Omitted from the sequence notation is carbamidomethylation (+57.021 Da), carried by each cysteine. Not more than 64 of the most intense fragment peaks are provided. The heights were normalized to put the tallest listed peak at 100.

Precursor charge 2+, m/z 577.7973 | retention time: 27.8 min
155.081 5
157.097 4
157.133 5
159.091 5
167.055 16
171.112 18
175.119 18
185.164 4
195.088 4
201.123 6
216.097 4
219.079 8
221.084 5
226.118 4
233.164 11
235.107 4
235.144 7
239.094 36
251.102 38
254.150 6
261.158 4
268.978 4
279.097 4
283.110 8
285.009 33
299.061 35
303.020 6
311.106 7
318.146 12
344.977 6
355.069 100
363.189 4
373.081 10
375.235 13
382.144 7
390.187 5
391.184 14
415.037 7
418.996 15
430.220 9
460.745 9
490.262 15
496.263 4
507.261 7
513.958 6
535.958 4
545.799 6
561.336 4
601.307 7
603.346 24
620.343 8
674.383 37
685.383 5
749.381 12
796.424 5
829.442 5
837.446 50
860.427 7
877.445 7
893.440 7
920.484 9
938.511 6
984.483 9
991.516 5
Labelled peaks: 175.119 (y1+ +R) | 375.235 (y3+ +SL) | 490.262 (y4+ +D) | 603.346 (y5+ +I) | 674.383 (y6+ +A) | 837.446 (y7+ +Y) | 984.483 (y8+ +M(+15.99)) | 171.112 (b2+ +VA) | 318.146 (b3+ +M(+15.99)) | 920.484 (y8-CH4SO+) | 991.516 (y9-CH4SO+) | 254.150 (b3-CH4SO+) | 545.799 (parent-CH4SO++) | 382.144 (int. AM(+15.99)Y)
Potential peptides:
1. VAM(+15.99)YAIDSLR	0.99
Modified residues: oxidation on M3 | Calculated mass: 1153.5801 Da | Intensity explained: 30% | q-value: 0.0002

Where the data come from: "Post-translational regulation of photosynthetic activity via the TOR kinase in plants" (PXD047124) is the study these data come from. Species: Nicotiana benthamiana. Conditions of this sample: material: leaf; treatment: biotin labelling; time: 30 min; extract: streptavidin enrichment of biotinylated proteins. The proteins were cleaved with trypsin. The peptide ions were fragmented by HCD; the mass spectrometer was Q Exactive.